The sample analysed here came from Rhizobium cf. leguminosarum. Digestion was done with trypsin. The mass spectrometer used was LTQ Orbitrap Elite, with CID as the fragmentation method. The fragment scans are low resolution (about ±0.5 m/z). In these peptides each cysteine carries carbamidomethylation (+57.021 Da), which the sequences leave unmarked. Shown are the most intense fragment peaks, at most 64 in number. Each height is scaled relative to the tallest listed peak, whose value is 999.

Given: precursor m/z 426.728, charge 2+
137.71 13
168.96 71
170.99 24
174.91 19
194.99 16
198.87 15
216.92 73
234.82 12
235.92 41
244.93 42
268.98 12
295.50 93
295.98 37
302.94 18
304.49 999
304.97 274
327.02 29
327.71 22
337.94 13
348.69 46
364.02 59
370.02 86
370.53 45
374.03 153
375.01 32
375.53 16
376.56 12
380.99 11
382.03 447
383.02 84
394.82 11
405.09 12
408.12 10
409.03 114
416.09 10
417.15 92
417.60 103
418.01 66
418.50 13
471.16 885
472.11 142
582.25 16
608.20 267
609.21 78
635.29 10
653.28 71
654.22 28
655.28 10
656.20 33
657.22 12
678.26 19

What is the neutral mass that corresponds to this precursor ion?
Neutral mass = 2 × (m/z − 1.00728) = 851.441 Da.

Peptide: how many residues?
7 amino acid residues.

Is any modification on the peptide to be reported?
No, nothing to report.

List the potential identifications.
LMHPAQR, probability 99%

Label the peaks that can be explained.
374.03 is y3 | 471.16 is y4 | 235.92 is y4++ | 608.20 is y5 | 304.49 is y5++ | 370.02 is y6++ | 244.93 is b2 | 382.03 is b3 | 364.02 is b3-H2O | 216.92 is a2 | 417.60 is p-H2O++ | 375.01 is y3 M+1 | 383.02 is b3 M+1 | 472.11 is y4 M+1 | 609.21 is y5 M+1

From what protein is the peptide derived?
pyridoxal kinase (pdxY, A0A7Y2R211, Rhizobium laguerreae), residues 282 to 288.